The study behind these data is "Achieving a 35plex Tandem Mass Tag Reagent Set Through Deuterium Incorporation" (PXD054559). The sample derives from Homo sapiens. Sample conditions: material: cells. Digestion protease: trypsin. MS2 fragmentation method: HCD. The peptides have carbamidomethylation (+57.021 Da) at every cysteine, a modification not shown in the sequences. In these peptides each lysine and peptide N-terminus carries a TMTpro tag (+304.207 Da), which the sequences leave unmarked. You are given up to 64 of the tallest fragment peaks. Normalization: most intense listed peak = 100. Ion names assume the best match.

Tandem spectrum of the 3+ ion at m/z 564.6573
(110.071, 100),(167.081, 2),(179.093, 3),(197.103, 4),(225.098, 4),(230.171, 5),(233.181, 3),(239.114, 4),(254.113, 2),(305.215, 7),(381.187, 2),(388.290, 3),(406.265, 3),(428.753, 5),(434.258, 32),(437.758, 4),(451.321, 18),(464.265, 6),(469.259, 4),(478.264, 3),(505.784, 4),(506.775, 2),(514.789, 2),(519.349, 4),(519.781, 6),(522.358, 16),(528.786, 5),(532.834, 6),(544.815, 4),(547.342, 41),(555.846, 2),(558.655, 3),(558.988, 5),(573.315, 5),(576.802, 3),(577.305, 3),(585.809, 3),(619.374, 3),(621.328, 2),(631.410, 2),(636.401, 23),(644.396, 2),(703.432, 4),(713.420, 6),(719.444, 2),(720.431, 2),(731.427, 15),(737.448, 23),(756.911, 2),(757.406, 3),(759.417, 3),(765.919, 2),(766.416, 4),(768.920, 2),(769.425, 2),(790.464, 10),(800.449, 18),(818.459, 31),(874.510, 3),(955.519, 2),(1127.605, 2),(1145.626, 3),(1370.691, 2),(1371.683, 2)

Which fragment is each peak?
451.32	y1
522.36	y2
636.40	y3
737.45	y4
874.51	y5
437.76	y5++
1145.63	y8
573.32	y8++
434.26	b1
547.34	b2
644.40	b3
731.43	b4
818.46	b5
955.52	b6
478.26	b6++
528.79	b7++
585.81	b8++
621.33	b9++
619.37	y3-NH3
719.44	y4-H2O
428.75	y5-H2O++
1127.61	y8-H2O
713.42	b4-H2O
800.45	b5-H2O
469.26	b6-H2O++
519.78	b7-H2O++
576.80	b8-H2O++
406.27	a1
519.35	a2
703.43	a4
790.46	a5
558.66	prec-H2O+++
558.99	prec-NH3+++
197.10	int. SH-CO
225.10	int. SH
239.11	int. HT
110.07	H immonium
305.22	intact tag
577.31	b8-H2O++ 13C

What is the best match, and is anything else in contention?
ELPSSHTNAK (very strong)

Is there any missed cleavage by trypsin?
Count: 0.

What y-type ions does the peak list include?
y1, y2, y3, y4, y5 and y8.

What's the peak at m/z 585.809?
What appears at m/z 585.809 is b8++, namely the first 8 residues (ELPSSHTN), charge 2+.

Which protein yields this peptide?
FAST kinase domain-containing protein 2, mitochondrial (FASTKD2, Q9NYY8), residues 568 to 577.